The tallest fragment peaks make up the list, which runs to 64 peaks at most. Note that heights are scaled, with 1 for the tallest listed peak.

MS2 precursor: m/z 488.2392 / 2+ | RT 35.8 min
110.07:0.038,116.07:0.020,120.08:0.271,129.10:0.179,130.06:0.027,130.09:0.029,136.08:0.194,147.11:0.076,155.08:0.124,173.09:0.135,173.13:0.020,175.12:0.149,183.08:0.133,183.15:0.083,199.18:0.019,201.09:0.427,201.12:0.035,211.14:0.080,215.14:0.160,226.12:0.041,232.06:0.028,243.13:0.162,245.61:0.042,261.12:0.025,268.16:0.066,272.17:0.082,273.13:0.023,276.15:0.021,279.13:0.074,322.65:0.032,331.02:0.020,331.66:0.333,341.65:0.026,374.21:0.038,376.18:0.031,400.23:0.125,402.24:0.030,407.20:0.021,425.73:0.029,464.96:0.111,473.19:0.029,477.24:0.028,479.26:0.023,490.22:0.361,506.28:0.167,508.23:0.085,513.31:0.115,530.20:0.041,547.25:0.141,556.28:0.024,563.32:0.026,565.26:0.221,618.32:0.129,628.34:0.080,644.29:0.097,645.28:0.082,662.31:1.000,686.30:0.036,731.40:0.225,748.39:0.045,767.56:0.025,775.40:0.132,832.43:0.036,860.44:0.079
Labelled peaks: 175.12 [y1+ +R], 508.23 [y3+ +WM(ox)], 565.26 [y4+ +G], 662.31 [y5+ +P], 331.66 [y5++], 775.40 [y6+ +L], 201.09 [b2+ +EA], 490.22 [y3-H2O+], 547.25 [y4-H2O+], 645.28 [y5-NH3+], 183.08 [b2-H2O+], 173.09 [a2+], 268.16 [int LPG]
Putative IDs: {"EALPGWM(ox)R": "very high, 99%"}
Theoretical neutral mass: 974.4644 Da | Matched intensity: 48% | Protein: Patatin-like phospholipase domain-containing protein 2 (PNPLA2, Q96AD5) | Neutral mass: 974.464 Da | Stretches of unproven order: E1-A2, W6-M7

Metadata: Sample organism: Homo sapiens. Protein digestion was performed with trypsin. For these spectra the fragmentation method was HCD.